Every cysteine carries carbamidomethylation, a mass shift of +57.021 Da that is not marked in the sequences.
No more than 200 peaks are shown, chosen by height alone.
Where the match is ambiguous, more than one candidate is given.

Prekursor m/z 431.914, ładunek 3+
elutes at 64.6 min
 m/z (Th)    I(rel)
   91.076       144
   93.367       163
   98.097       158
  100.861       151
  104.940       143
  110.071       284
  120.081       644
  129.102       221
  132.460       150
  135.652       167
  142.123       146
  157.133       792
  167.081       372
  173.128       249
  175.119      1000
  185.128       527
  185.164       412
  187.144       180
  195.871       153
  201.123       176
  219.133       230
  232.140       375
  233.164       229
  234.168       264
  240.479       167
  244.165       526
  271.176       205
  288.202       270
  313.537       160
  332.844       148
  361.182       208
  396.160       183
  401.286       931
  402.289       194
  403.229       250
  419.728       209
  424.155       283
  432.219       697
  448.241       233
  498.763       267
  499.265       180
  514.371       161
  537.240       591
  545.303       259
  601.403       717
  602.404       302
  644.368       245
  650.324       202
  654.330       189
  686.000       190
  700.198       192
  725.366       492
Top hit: IAITGLANHLDR (confidence 99%)
Modified residues: none
Formula: C56H96N18O17
Intensity explained: 29%
Backbone bonds with an ion: 8 of 11
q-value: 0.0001
Protein match: Vigilin (HDLBP, A0A671VJ82)
Species: Sparus aurata
Observed mass: 1292.720 Da
Residues the ladder does not order: I1-A2, N8-H9, L10-D11
Peaks accounted for: 110.071 immonium H; 157.133 a2; 175.119 y1; 185.128 b2; 332.844 y9^3+; 403.229 y3; 419.728 y7^2+; 448.241 y8^2+; 498.763 y9^2+; 499.265 y9^2+ iso1; 654.330 y5; 725.366 y6

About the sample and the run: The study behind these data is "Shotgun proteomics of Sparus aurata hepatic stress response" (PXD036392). Organism(s): Sparus aurata. Conditions of this sample: material: liver; trial: overcrowding; time: 54 days. Proteins were subjected to digestion with trypsin. MS/MS acquired on Q Exactive.